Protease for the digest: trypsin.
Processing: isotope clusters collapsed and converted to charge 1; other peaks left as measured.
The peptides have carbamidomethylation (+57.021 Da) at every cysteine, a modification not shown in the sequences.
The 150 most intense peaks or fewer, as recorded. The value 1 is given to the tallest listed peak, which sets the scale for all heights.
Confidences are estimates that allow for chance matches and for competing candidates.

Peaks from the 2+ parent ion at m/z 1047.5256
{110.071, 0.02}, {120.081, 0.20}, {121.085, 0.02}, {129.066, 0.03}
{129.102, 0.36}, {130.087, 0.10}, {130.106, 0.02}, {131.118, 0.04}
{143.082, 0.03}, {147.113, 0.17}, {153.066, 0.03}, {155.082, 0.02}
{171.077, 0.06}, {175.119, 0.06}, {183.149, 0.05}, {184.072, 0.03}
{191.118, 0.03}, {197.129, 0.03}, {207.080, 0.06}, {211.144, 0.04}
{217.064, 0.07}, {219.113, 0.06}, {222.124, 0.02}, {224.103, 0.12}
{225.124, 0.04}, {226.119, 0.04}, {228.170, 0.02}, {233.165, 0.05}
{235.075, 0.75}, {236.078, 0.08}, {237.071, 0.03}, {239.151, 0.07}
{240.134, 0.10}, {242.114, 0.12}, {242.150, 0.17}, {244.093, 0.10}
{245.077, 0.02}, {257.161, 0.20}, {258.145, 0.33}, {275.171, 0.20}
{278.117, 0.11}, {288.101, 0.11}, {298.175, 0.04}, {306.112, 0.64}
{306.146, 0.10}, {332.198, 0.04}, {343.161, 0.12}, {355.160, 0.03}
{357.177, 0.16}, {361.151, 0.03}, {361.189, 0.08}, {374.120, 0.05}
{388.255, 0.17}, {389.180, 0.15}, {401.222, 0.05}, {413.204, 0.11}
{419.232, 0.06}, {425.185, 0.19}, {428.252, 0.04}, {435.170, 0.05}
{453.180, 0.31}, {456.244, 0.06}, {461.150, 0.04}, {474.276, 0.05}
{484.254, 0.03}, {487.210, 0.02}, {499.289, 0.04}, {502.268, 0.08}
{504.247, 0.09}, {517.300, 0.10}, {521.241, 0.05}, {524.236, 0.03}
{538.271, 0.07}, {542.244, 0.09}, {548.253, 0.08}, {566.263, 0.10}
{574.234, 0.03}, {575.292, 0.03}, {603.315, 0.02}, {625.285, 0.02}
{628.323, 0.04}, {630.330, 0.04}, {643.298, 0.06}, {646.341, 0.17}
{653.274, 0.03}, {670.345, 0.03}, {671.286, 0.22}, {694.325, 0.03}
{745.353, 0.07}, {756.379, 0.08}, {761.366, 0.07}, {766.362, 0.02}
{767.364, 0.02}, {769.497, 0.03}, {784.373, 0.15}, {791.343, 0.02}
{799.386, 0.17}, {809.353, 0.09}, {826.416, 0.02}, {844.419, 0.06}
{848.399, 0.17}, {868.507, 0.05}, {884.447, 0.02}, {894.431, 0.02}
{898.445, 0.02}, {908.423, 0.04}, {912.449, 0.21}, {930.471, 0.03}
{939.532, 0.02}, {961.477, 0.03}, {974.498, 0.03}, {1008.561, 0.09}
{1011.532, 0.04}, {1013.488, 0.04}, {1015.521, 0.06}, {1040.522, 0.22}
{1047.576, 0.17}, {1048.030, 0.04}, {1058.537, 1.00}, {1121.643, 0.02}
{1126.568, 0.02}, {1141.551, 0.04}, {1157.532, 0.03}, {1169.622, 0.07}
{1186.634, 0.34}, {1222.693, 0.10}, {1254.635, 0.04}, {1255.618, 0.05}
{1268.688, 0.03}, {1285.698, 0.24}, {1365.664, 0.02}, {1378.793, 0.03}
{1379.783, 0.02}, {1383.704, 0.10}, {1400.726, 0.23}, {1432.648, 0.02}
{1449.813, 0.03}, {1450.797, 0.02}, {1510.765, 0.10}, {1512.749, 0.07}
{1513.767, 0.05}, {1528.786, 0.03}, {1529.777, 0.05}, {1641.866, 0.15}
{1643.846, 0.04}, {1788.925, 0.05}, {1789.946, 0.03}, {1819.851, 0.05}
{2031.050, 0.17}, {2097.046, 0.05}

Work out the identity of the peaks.
147.113: y1 +K, 275.171: y2 +Q, 388.255: y3 +L, 517.300: y4 +E, 646.341: y5 +E, 761.366: y6 +D, 848.399: y7 +S, 961.477: y8 +L, 1058.537: y9 +P, 1186.634: y10 +K, 1285.698: y11 +V, 1400.726: y12 +D, 1528.786: y13 +Q, 1641.866: y14 +L, 1788.925: y15 +F, 235.075: b2 +M(ox)S, 306.112: b3 +A, 453.180: b4 +F, 566.263: b5 +L, 694.325: b6 +Q, 809.353: b7 +D, 908.423: b8 +V, 129.102: y1-H2O, 130.087: y1-NH3, 257.161: y2-H2O, 258.145: y2-NH3, 499.289: y4-H2O, 628.323: y5-H2O, 1040.522: y9-H2O, 1383.704: y12-NH3, 1510.765: y13-H2O, 756.379: y13-NH3++, 171.077: b2-CH4SO, 217.064: b2-H2O, 242.114: b3-CH4SO, 288.101: b3-H2O, 389.180: b4-CH4SO, 435.170: b4-H2O, 502.268: b5-CH4SO, 548.253: b5-H2O, 745.353: b7-CH4SO, 791.343: b7-H2O, 844.419: b8-CH4SO, 207.080: a2, 278.117: a3, 425.185: a4, 538.271: a5, 1015.521: p-CH4SO++, 183.149: int(PL-CO), 191.118: int(AF-CO), 211.144: int(PL), 219.113: int(AF), 228.170: int(VK), 242.150: int(LQ), 244.093: int(QD), 245.077: int(DE), 298.175: int(PLS), 306.146: int(SAF), 332.198: int(AFL), 343.161: int(QDV), 357.177: int(LQD), 374.120: int(DEE), 413.204: int(PLSD), 419.232: int(SAFL), 456.244: int(LQDV), 461.150: int(SDEE), 504.247: int(FLQD), 542.244: int(PLSDE), 671.286: int(PLSDEE), 120.081: imm(F), 121.085: imm(F) isotope, 130.106: y1-H2O isotope, 236.078: b2 isotope

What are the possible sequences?
  M(ox)SAFLQDVKPLSDEELQK	0.99

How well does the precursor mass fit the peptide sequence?
Against the calculated m/z of 1047.5248, the error is +0.8 ppm.

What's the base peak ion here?
m/z 1058.537 is y9: the last 9 residues (PLSDEELQK), charge 1+.

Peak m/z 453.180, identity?
m/z 453.180, ion b4, the first 4 residues (MSAF), charge 1+.